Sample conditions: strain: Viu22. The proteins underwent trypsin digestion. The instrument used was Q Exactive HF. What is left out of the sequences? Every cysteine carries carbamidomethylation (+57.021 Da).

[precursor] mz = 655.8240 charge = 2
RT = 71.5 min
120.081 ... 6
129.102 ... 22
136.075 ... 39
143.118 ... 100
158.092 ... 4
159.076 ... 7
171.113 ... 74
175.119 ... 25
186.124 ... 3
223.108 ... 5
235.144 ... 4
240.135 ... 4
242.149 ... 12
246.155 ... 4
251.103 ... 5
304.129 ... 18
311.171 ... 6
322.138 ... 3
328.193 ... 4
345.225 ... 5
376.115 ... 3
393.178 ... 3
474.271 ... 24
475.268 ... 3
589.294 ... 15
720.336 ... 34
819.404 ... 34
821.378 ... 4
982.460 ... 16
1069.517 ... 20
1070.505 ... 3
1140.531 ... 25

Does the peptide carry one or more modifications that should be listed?
No, none to report.

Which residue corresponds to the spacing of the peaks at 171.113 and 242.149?
The residue mass of alanine (A) is 71.037, which matches the gap of 71.036.

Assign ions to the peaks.
175.119 -> y1, 246.155 -> y2, 345.225 -> y3, 474.271 -> y4, 589.294 -> y5, 720.336 -> y6, 819.404 -> y7, 982.460 -> y8, 1140.531 -> y10, 171.113 -> b2, 242.149 -> b3, 158.092 -> y1-NH3, 328.193 -> y3-NH3, 311.171 -> b4-H2O, 143.118 -> a2, 159.076 -> internal AS, 223.108 -> internal SY-CO, 251.103 -> internal SY, 304.129 -> internal ASY-H2O, 322.138 -> internal ASY, 376.115 -> internal MDE, 136.075 -> imm Y

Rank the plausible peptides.
AVASYVMDEVAR
Confidence: 0.99